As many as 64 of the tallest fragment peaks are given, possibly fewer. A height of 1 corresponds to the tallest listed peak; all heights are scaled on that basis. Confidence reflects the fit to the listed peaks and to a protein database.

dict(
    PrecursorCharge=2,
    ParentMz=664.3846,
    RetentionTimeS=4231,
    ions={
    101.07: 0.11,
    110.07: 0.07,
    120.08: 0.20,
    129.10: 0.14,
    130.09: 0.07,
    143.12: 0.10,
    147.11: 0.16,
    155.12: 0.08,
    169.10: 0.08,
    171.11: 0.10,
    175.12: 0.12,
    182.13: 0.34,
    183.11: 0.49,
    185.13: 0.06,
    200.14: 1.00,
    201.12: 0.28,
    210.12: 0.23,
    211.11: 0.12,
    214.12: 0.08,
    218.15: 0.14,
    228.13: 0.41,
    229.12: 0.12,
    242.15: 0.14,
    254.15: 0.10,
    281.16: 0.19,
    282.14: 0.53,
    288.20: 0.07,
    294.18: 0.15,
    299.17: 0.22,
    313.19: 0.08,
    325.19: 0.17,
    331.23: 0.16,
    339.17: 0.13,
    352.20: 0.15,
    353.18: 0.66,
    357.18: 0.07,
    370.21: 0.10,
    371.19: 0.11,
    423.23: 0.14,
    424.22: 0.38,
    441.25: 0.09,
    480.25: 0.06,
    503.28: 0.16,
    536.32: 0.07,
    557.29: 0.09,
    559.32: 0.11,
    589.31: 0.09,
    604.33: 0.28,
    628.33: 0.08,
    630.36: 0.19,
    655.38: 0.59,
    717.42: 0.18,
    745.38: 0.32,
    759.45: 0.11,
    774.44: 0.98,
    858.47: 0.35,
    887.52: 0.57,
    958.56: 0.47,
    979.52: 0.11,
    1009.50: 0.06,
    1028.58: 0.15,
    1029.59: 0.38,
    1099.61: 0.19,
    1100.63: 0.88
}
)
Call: QVAAALGLTGDLAK [confident]
Precursor error: +3.0 ppm
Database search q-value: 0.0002
Protein: Succinate--CoA ligase [ADP-forming] subunit beta (sucC, A0ABX6EHY9)
Assigned peaks: a2 at 200.14; y8 at 774.44; y12 at 1100.63; b4-NH3 at 353.18; precursor-H2O^2 at 655.38; y9 at 887.52; b3-NH3 at 282.14; y10 at 958.56; b2 at 228.13; y11 at 1029.59; b5-NH3 at 424.22; y6 at 604.33; y2-NH3 at 201.12; b2-H2O at 210.12; b3 at 299.17; b3-H2O at 281.16; y7 at 717.42; y3 at 331.23; y1 at 147.11; y5 at 503.28; b4-H2O at 352.20; y1-H2O at 129.10; b5-H2O at 423.23; y2 at 218.15; int VAA at 242.15; int DL at 229.12; b2-NH3 at 211.11; a1 at 101.07; b11-H2O at 979.52; b4 at 370.21; int VA-CO at 143.12; int VA at 171.11; b5 at 441.25; int VAAA at 313.19; int AAA at 214.12; y1-NH3 at 130.09; b6-H2O at 536.32; int GDLA at 357.18; int AL at 185.13

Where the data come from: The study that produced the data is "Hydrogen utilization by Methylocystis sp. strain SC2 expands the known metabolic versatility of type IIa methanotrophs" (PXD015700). The sample was sourced from Methylocystis hydrogenophila. Experimental condition: strain: SC2; material: cells. Enzyme used for proteolysis: trypsin. The data come from Q Exactive.